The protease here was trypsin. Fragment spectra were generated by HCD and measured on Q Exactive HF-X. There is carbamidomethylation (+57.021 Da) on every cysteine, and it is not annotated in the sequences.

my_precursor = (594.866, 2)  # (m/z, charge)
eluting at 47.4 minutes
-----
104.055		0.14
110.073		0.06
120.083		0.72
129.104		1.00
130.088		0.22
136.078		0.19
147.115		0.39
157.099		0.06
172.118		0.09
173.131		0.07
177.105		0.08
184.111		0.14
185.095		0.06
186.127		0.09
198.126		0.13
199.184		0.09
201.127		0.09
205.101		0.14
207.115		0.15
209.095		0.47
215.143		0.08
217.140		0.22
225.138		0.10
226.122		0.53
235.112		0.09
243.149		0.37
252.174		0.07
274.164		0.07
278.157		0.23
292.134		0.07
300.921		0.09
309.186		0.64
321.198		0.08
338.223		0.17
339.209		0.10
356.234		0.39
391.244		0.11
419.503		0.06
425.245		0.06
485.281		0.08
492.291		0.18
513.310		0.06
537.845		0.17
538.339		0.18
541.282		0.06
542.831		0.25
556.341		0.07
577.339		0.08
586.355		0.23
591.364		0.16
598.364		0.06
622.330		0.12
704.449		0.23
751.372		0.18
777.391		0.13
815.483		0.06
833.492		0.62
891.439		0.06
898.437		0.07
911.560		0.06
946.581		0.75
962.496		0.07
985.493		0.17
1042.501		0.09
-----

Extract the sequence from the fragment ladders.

The neutral mass calculated from the precursor m/z 594.866 and charge 2+ is 1187.717 Da.

With water plus a proton (19.018) as the starting point, the y ladder from the C-terminus reads:
y1 147.115: +128.097 = K
y2 278.157: +131.042 = M
y3 391.244: +113.087 = L/I
y4 492.291: +101.047 = T
y5 591.364: +99.073 = V
y6 704.449: +113.085 = L/I
y7 833.492: +129.043 = E
y8 946.581: +113.089 = L/I
MH+ minus the last y ion: 242.14 = a gap that may be E + L/I, or K + N (this step gives no order)

b series read N-terminus first; origin at a proton (1.007):
b2 243.149: +242.142 = a gap that may be E + L/I, or K + N (this step gives no order)
b3 356.234: +113.085 = L/I
b4 485.281: +129.047 = E
b5 598.364: +113.083 = L/I
b? 911.560: +313.196 = residues not identified by this step
What remains between the final b ion and the whole peptide (MH+, less water)? 259.15 = a gap that may be K + M (this step gives no order)

Together the steps give <gap 242.142>LELVTLMK, with each open stretch written as its mass. Any L could be I.

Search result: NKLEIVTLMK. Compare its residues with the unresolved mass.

NK accounts for the 242.142 gap (calc. 242.138).
Its calculated mass is 1187.695 Da, and the precursor gives 1187.717.

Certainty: firm
Matched peaks:
104.055,immonium M
129.104,y1-H2O
130.088,y1-NH3
147.115,y1
173.131,internal VT-CO
201.127,internal VT
215.143,internal TL
225.138,b2-H2O
226.122,b2-NH3
243.149,b2
278.157,y2
338.223,b3-H2O
339.209,b3-NH3
356.234,b3
391.244,y3
485.281,b4
492.291,y4
537.845,y9^2
586.355,prec-NH3^2
591.364,y5
598.364,b5
704.449,y6
815.483,y7-H2O
833.492,y7
911.560,b8
946.581,y8